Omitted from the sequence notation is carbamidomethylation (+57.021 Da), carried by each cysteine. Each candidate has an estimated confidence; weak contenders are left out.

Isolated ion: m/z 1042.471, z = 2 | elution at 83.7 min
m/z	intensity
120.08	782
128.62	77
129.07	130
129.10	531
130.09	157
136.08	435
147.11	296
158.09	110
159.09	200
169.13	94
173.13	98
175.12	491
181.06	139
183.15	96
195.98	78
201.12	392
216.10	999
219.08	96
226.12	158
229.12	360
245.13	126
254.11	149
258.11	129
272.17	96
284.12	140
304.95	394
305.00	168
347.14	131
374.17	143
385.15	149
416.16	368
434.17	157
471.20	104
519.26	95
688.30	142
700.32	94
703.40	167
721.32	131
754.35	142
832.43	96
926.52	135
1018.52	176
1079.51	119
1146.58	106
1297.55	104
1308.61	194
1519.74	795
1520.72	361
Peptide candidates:
  SQMSMPFEQWEALADSVK (99%)
Elemental formula: C91H138N22O30S2
Calculated mass: 2082.9391 Da
Explained intensity: 52%
Backbone bonds with an ion: 9 of 17
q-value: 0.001
Precursor neutral mass: 2082.927 Da
Stretches of unproven order: S1-Q2, P6-E8, A12-V17
Peak labels:
y1: 147.11
y7: 703.40
y8: 832.43
y9: 1018.52
y10: 1146.58
y13: 1519.74
b2: 216.10
b3: 347.14
b4: 434.17
y1-18: 129.10
y1-17: 130.09
b4-18: 416.16
internal MS: 219.08
internal PF: 245.13
internal EQ: 258.11
internal PFE: 374.17
internal PFEQW: 688.30
F immonium: 120.08
W immonium: 159.09

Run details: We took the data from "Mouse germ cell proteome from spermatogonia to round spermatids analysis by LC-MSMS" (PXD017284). Taxon: Mus musculus. Proteolysis: trypsin. Spectra from Q Exactive HF, fragmentation method HCD.